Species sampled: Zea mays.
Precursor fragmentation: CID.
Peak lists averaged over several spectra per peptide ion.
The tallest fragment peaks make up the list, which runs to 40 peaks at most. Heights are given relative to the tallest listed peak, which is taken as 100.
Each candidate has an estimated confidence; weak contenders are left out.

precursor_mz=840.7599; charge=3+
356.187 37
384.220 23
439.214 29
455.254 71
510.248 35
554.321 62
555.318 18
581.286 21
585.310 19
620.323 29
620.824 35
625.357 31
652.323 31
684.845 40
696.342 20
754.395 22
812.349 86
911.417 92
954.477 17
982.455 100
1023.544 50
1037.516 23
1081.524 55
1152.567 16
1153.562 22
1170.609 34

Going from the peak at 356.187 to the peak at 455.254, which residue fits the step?
For a gap of 99.067, the match is valine (V), with residue mass 99.068.

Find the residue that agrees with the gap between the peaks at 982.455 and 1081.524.
They sit 99.069 apart, and that matches valine (V) (residue mass 99.068).

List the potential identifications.
AAAAAVVAEEATIAEAVAVC[Carbamidomethyl]AAAYEK
How sure: very high, 99%

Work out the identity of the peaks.
| m/z | ion |
|---|---|
| 982.46 | y(9) |
| 911.42 | y(8) |
| 812.35 | y(7) |
| 455.25 | b(6) |
| 554.32 | b(7) |
| 1081.52 | y(10) |
| 356.19 | b(5) |
| 510.25 | y(4) |
| 625.36 | b(8) |
| 652.32 | y(6) |
| 439.21 | y(3) |
| 1037.52 | b(12)-H2O |
| 1153.56 | y(11) isotope |
| 754.40 | b(9) |
| 581.29 | y(5) |
| 555.32 | b(7) isotope |
| 954.48 | b(11) |
| 1152.57 | y(11) |

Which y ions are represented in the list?
y3, y4, y5, y6, y7, y8, y9, y10 and y11.